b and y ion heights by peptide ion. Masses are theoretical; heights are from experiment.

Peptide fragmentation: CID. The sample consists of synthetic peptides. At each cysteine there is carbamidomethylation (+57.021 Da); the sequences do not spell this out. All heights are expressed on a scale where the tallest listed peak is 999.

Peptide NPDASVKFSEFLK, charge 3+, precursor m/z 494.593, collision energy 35
147.113 21 y1
204.136 7 y3++
212.103 59 b2
260.197 21 y2
268.658 12 y4++
312.174 65 y5++
327.130 17 b3
356.685 25 b7++
385.708 320 y6++
398.167 32 b4
407.265 133 y3
430.219 39 b8++
449.755 460 y7++
473.735 61 b9++
485.199 101 b5
499.289 326 y8++
536.308 170 y4
538.256 23 b10++
542.805 309 y9++
578.324 627 y10++
584.267 36 b6
611.791 21 b11++
623.340 271 y5
635.838 963 y11++
668.333 35 b12++
684.364 999 y12++
712.362 32 b7
770.408 311 y6
859.431 4 b8
898.503 9 y7
946.463 1 b9
1075.505 2 b10
1155.641 1 y10
1222.574 4 b11

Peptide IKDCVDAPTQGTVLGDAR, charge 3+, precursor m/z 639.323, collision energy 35
181.095 1 y3++
242.186 31 b2
246.156 230 y2
259.126 5 b4++
266.148 15 y5++
315.682 13 y6++
357.213 22 b3
361.183 85 y3
366.173 29 b6++
366.206 29 y7++
418.204 976 y4
450.218 112 b8++
458.746 65 y9++
500.742 82 b9++
509.270 56 y10++
517.244 42 b4
531.289 999 y5
557.796 485 y11++
564.771 300 b10++
593.282 277 b11++
593.315 277 y12++
616.312 194 b5
630.357 733 y6
650.828 29 y13++
693.340 628 b13++
700.362 39 y14++
731.339 291 b6
731.405 291 y7
749.882 722 b14++
778.393 99 b15++
780.378 13 y15++
788.426 345 y8
802.376 387 b7
835.906 129 b16++
837.891 65 y16++
871.425 37 b17++
899.429 38 b8
916.485 75 y9
1000.477 97 b9
1017.532 23 y10
1114.585 15 y11
1128.535 33 b10
1185.557 22 b11
1185.622 22 y12
1286.604 4 b12
1300.649 3 y13
1385.673 1 b13
1399.718 1 y14

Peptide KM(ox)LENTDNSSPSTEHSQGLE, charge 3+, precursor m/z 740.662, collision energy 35
261.145 16 y2
276.138 6 b2
318.166 34 y3
367.181 1 b6++
389.222 6 b3
400.183 4 y7++
424.695 10 b7++
446.225 10 y4
450.707 14 y8++
481.716 35 b8++
518.264 17 b4
525.232 91 b9++
542.749 530 y10++
568.748 157 b10++
586.265 92 y11++
617.274 25 b11++
629.781 38 y12++
632.307 15 b5
660.790 30 b12++
670.315 54 y6
686.802 51 y13++
711.314 32 b13++
733.355 8 b6
744.316 1 y14++
775.836 23 b14++
794.840 7 y15++
799.358 35 y7
844.365 42 b15++
848.382 44 b7
851.861 11 y16++
887.881 38 b16++
900.406 42 y8
916.382 10 y17++
951.910 395 b17++
962.425 44 b8
980.421 418 b18++
987.438 32 y9
1036.963 999 b19++
1046.442 3 y19++
1049.457 58 b9
1084.491 321 y10
1136.489 217 b10
1171.523 33 y11
1233.542 2 b11
1258.555 6 y12
1320.574 3 b12
1372.598 1 y13
1421.621 1 b13
1550.664 1 b14

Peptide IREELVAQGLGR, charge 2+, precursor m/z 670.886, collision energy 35
232.140 35 y2
270.192 201 b2
301.174 2 y6++
345.224 29 y3
399.235 203 b3
402.246 215 y4
406.237 14 b7++
407.251 20 y8++
470.267 46 b8++
498.777 108 b9++
528.278 537 b4
530.305 182 y5
536.293 2 y10++
555.319 43 b10++
601.342 858 y6
614.344 504 y11++
641.362 284 b5
700.410 545 y7
740.430 467 b6
811.467 287 b7
813.494 999 y8
939.526 383 b8
942.537 448 y9
996.547 307 b9
1071.579 969 y10
1109.631 203 b10
1166.653 303 b11
1227.680 5 y11

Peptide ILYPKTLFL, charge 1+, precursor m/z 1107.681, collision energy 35
390.239 7 b3
392.254 1 y3
487.292 11 b4
493.302 4 y4
615.386 49 b5
621.397 52 y5
716.434 220 b6
718.450 999 y6
829.518 702 b7
881.513 373 y7
976.587 762 b8
994.597 47 y8

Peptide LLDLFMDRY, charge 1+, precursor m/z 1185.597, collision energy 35
338.182 47 y2
342.202 5 b3
453.209 7 y3
455.286 6 b4
584.250 9 y4
602.355 16 b5
731.318 25 y5
733.395 10 b6
844.402 999 y6
848.422 12 b7
959.429 59 y7
1004.523 166 b8
1072.513 8 y8

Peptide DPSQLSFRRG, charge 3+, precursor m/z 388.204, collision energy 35
213.087 157 b2
232.140 2 y2
268.159 16 y4++
300.119 17 b3
311.675 199 y5++
368.217 139 y6++
388.242 1 y3
428.178 10 b4
432.246 163 y7++
475.762 999 y8++
524.288 76 y9++
535.310 3 y4
541.262 7 b5
544.286 13 b9++
622.342 1 y5
628.294 3 b6

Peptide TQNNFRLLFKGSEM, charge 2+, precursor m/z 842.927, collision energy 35
279.101 8 y2
344.156 27 b3
366.133 20 y3
406.205 10 y7++
423.154 73 y4
458.199 25 b4
494.272 16 b8++
551.249 190 y5
605.268 30 b5
614.331 39 y10++
631.854 58 b10++
660.365 128 b11++
671.353 25 y11++
698.318 170 y6
703.881 174 b12++
728.374 143 y12++
761.369 121 b6
768.402 999 b13++
792.404 105 y13++
811.402 320 y7
874.453 70 b7
924.486 51 y8
987.537 396 b8
1080.587 62 y9
1134.605 410 b9
1227.655 33 y10
1262.700 286 b10
1319.722 8 b11
1341.698 50 y11
1406.754 20 b12
1455.741 34 y12
1535.797 6 b13

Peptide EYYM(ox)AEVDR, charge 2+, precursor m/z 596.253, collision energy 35
175.119 56 y1
290.146 584 y2
293.113 95 b2
295.151 1 y5++
368.668 70 y6++
389.214 835 y3
450.200 849 y7++
456.177 31 b3
518.257 599 y4
531.732 40 y8++
589.294 999 y5
603.212 8 b4
674.249 54 b5
736.329 415 y6
803.292 58 b6
899.393 362 y7
902.360 59 b7
1017.387 51 b8
1062.456 10 y8

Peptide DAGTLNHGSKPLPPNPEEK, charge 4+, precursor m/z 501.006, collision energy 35
147.113 3 y1
187.071 999 b2
203.103 17 y3++
244.093 233 b3
251.629 342 y4++
276.155 311 y2
308.650 17 y5++
345.140 167 b4
357.177 58 y6++
360.181 5 b11+++
383.549 15 y10+++
383.678 15 b8++
397.875 52 b12+++
405.703 454 y7++
412.559 21 y11+++
427.194 20 b9++
458.225 71 b5
462.577 400 b14+++
477.253 258 y13+++
491.241 122 b10++
502.251 15 y4
510.772 21 y9++
515.267 190 y14+++
532.943 33 b16+++
586.644 729 y16+++
596.309 280 b12++
616.294 130 y5
618.335 40 y11++
629.330 404 y18+++
644.836 92 b13++
646.846 114 y12++
713.346 430 y6
715.375 77 y13++
750.384 463 b15++
772.397 16 y14++
798.910 12 b16++
810.399 125 y7
853.380 21 b9
981.475 3 b10
1020.536 15 y9
1191.612 1 b12

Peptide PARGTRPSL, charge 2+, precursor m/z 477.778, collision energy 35
169.097 45 b2
219.134 211 y2
242.137 23 b5++
316.187 291 y3
320.188 593 b6++
325.198 139 b3
368.714 192 b7++
382.220 83 b4
393.733 266 y7++
412.230 999 b8++
429.251 200 y8++
472.288 65 y4
483.267 21 b5
573.336 36 y5
630.357 489 y6
639.369 171 b6
736.421 179 b7
786.458 4 y7
823.453 44 b8
857.495 5 y8

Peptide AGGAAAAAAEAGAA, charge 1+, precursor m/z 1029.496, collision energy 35
328.162 19 b5
399.199 18 b6
418.193 3 y5
470.236 55 b7
489.230 3 y6
541.273 70 b8
560.267 9 y7
612.310 61 b9
631.305 20 y8
702.342 18 y9
741.353 188 b10
773.379 10 y10
812.390 294 b11
844.416 5 y11
869.411 368 b12
901.437 9 y12
940.448 999 b13
958.459 227 y13

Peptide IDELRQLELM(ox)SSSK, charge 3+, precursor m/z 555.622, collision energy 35
229.118 121 b2
234.145 12 y2
278.126 7 y5++
314.177 21 b5++
321.177 19 y3
334.668 52 y6++
358.161 58 b3
378.206 41 b6++
399.189 27 y7++
408.209 76 y4
434.748 75 b7++
455.731 44 y8++
471.245 40 b4
499.269 121 b8++
519.760 90 y9++
555.811 3 b9++
597.811 104 y10++
627.346 32 b5
629.329 57 b10++
654.353 221 y11++
668.328 261 y6
672.845 21 b11++
716.361 53 b12++
718.874 999 y12++
755.405 57 b6
776.388 700 y13++
797.371 178 y7
868.489 27 b7
910.455 52 y8
997.531 45 b8
1038.514 7 y9
1110.615 6 b9

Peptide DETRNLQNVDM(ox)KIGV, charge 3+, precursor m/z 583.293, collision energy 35
175.108 41 y2
245.077 44 b2
282.165 7 y5++
288.192 17 y3
308.638 1 b5++
339.678 55 y6++
346.124 8 b3
365.180 49 b6++
389.212 83 y7++
416.287 41 y4
429.209 172 b7++
446.234 180 y8++
486.231 322 b8++
502.226 48 b4
510.263 140 y9++
535.765 615 b9++
563.322 130 y5
593.278 9 b10++
616.269 38 b5
623.827 45 y11++
666.796 47 b11++
678.349 999 y6
701.877 14 y12++
729.353 83 b6
730.844 78 b12++
752.401 240 y13++
777.417 127 y7
787.386 810 b13++
815.896 475 b14++
816.922 76 y14++
857.411 140 b7
891.460 226 y8
971.454 81 b8
1019.519 14 y9
1070.522 27 b9
1185.549 3 b10
1332.585 1 b11